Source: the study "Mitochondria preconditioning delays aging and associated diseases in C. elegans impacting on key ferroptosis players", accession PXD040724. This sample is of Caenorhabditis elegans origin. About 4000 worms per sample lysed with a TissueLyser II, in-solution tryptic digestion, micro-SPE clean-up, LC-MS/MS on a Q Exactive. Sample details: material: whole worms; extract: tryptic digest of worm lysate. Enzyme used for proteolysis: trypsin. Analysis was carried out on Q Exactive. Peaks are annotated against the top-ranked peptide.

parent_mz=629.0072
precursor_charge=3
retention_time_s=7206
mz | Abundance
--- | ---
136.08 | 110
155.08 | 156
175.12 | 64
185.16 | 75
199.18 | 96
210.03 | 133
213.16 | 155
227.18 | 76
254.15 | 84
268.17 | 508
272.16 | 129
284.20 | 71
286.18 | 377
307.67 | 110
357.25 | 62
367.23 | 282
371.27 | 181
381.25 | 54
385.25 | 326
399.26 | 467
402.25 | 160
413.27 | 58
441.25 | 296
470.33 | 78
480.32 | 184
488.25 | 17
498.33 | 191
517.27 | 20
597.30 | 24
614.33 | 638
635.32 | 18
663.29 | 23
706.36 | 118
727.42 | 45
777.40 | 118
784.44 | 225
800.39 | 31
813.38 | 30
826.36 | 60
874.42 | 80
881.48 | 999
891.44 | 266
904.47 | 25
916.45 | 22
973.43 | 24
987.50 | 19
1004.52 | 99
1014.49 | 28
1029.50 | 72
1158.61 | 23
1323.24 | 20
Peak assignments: {"175.12": "y1", "402.25": "y3", "517.27": "y4", "614.33": "y5", "307.67": "y5++", "727.42": "y6", "784.44": "y7", "881.48": "y8", "441.25": "y8++", "488.25": "b4", "635.32": "b5", "706.36": "b6", "777.40": "b7", "891.44": "b8", "1004.52": "b9", "1158.61": "b11", "597.30": "y5-NH3", "874.42": "b8-NH3", "987.50": "b9-NH3", "155.08": "int PG", "268.17": "int LPG", "381.25": "int LPGL"}
Sequence: KVEMFAANLPGLPDNIR
P(correct): 99%
Modified residues: none | Calculated monoisotopic mass: 1883.9928 Da | Matched intensity: 54% | Bonds covered: 12 of 16 | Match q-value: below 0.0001 | Order not shown by the fragments: K1-M4, N15-I16